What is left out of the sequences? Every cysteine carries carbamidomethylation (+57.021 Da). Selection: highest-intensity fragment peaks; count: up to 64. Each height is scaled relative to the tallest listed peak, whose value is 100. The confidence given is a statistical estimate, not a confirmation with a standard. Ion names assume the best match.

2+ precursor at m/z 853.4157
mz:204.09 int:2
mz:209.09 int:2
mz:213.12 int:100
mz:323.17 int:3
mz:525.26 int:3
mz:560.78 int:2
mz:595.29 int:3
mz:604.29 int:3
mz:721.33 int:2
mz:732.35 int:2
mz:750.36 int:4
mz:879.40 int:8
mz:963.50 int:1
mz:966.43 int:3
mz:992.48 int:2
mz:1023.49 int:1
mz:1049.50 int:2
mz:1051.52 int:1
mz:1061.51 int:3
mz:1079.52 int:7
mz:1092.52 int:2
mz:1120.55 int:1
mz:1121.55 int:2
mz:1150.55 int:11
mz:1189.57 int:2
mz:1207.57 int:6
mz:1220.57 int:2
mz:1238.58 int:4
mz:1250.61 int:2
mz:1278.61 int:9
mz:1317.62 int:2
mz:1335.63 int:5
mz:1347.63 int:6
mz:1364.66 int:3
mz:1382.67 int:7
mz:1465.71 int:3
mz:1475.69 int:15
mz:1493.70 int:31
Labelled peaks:
213.12 y2 +PP
750.36 b7
879.40 b8 +E
966.43 b9 +S
1079.52 b10 +L
1150.55 b11 +A
1207.57 b12 +G
604.29 b12 2+
1278.61 b13 +A
1493.70 b15 +SQ
323.17 y3-H2O
1238.58 y12-H2O
1335.63 y13-H2O
595.29 b6-H2O
732.35 b7-H2O
1061.51 b10-H2O
1189.57 b12-H2O
1347.63 b14-H2O
1475.69 b15-H2O
1051.52 a10
1250.61 a13
1465.71 a15
721.33 PPPYHE internal
Ranking:
#1 TGPPPYHESLAGASQPP, very strong, 99%
PTMs: none; Precursor mass error: +3.6 ppm; Species: Mus musculus; Precursor neutral mass: 1704.817 Da; Order not shown by the fragments: T1-H7, S14-Q15

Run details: Protease digestion: not performed. Measurements were performed with Q Exactive as the instrument.